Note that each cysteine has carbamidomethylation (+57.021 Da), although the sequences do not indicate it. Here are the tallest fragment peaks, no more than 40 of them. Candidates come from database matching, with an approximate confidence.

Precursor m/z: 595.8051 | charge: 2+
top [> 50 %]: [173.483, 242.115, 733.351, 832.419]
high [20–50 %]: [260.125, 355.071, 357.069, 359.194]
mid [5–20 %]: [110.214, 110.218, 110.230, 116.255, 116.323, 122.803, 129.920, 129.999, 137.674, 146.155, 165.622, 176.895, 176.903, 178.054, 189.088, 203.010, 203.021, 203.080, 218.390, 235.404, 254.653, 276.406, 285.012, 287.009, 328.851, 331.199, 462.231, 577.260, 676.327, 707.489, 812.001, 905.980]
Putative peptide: STAVVGVDAESR (confidence 99%)
Mods: none
Error: +1.5 ppm
Intensity explained: 47%
Bond coverage: 7 of 11
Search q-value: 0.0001
Protein: Amine oxidase, flavin-containing (DVU_0295, Q72FB9)
Taxon: Nitratidesulfovibrio vulgaris
Fragment ions: 189.088 b2 | 242.115 b3-H2O | 260.125 b3 | 331.199 a4 | 359.194 b4 | 462.231 y4 | 577.260 y5 | 676.327 y6 | 733.351 y7 | 832.419 y8

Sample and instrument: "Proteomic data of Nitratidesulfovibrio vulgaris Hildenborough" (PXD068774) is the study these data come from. Sample species: Nitratidesulfovibrio vulgaris str. Hildenborough. The sample: strain: Hildenborough DSM 644; material: whole cell pellet; treatment: no sulfamethoxazole; dose: 0 µM; medium: hydrogen, acetate, sulfate; time: day 31, late stationary phase; extract: tryptic digest of crude extract. Proteolysis: trypsin. Tandem mass spectra were obtained on Orbitrap Fusion by means of HCD fragmentation.